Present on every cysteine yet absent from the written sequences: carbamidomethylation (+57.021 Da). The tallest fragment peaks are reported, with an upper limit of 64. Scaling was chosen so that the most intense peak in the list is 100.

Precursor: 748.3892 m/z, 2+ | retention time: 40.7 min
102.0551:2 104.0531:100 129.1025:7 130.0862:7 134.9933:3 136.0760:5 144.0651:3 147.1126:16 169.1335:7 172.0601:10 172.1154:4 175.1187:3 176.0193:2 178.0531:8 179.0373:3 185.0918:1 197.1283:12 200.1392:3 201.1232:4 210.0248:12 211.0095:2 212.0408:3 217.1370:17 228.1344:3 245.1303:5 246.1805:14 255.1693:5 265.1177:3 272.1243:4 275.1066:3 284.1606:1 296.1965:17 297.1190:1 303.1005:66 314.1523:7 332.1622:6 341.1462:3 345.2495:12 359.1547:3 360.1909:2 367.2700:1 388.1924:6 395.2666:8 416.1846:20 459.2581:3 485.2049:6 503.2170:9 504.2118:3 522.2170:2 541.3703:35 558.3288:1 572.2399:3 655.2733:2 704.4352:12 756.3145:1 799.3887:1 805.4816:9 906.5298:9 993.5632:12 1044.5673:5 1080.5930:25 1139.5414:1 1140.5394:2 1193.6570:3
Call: (+42.01)-EMLSSTTYPVVVK [near certain, 99%]
Modified residues: acetylation on the N-terminus
Elemental formula: C67H110N14O22S
Theoretical neutral mass: 1494.7640 Da
Mass error: -0.1 ppm
Explained intensity: 85%
Cleavages seen: 11 of 12
Protein's organism: Homo sapiens
Observed mass: 1494.764 Da
Stretches of unproven order: P9-V10
Explained peaks: 102.0551 imm E | 104.0531 imm M | 129.1025 y1-H2O | 130.0862 y1-NH3 | 136.0760 imm Y | 144.0651 a1 | 147.1126 y1 | 169.1335 PV-CO internal | 172.0601 b1 | 197.1283 PV internal | 201.1232 LS internal | 217.1370 ML-CO internal | 245.1303 ML internal | 246.1805 y2 | 265.1177 TY internal | 275.1066 a2 | 296.1965 PVV internal | 303.1005 b2 | 314.1523 MLS-H2O internal | 332.1622 MLS internal | 345.2495 y3 | 360.1909 YPV internal | 388.1924 a3 | 395.2666 PVVV internal | 416.1846 b3 | 459.2581 YPVV internal | 485.2049 b4-H2O | 503.2170 b4 | 541.3703 y5 | 572.2399 b5-H2O | 704.4352 y6 | 805.4816 y7 | 906.5298 y8 | 993.5632 y9 | 1080.5930 y10

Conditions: Sampled organism(s): Homo sapiens. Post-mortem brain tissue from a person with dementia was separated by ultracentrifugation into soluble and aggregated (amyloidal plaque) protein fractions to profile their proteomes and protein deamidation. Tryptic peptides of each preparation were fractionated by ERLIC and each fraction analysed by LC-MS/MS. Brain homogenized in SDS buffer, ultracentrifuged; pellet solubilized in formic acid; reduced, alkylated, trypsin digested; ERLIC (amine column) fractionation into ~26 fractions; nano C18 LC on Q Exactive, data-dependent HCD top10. The sample was digested using trypsin. Fragmentation technique: HCD.